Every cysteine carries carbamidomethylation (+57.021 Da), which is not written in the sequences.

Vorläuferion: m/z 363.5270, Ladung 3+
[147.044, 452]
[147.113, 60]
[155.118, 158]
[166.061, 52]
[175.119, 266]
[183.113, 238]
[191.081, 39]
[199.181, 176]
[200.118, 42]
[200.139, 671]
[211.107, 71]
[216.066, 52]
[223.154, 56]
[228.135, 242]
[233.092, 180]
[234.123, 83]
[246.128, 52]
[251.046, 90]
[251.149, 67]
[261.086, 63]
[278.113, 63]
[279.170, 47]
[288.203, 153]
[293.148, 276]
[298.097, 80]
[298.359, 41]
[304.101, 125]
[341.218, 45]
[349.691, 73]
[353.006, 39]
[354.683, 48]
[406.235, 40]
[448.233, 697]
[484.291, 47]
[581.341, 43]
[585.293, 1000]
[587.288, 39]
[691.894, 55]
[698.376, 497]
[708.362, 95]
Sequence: YNLLHCLR
Reliability: near certain
Elemental formula: C48H77N15O12S | Monoisotopic mass: 1087.5597 Da | Precursor mass error: -0.5 ppm | Bonds covered: 6 of 7 | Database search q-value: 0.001 | Precursor neutral mass: 1087.559 Da | Peptide ends: one end was not made by the enzyme
Labelled peaks: 175.119 -> y1 | 200.139 -> int(NL-CO) | 223.154 -> int(LH-CO) | 228.135 -> int(NL) | 251.149 -> int(LH) | 261.086 -> b2-NH3 | 278.113 -> b2 | 288.203 -> y2 | 293.148 -> y4++ | 298.097 -> int(HC) | 341.218 -> int(NLL) | 349.691 -> y5++ | 406.235 -> y6++ | 448.233 -> y3 | 585.293 -> y4 | 698.376 -> y5

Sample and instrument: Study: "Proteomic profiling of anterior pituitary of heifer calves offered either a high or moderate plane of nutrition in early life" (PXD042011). Material from Bos taurus was analysed. Sample conditions: material: anterior pituitary; time: 21 weeks of age. Digested with trypsin. Note that the data were acquired on Q Exactive HF with HCD fragmentation.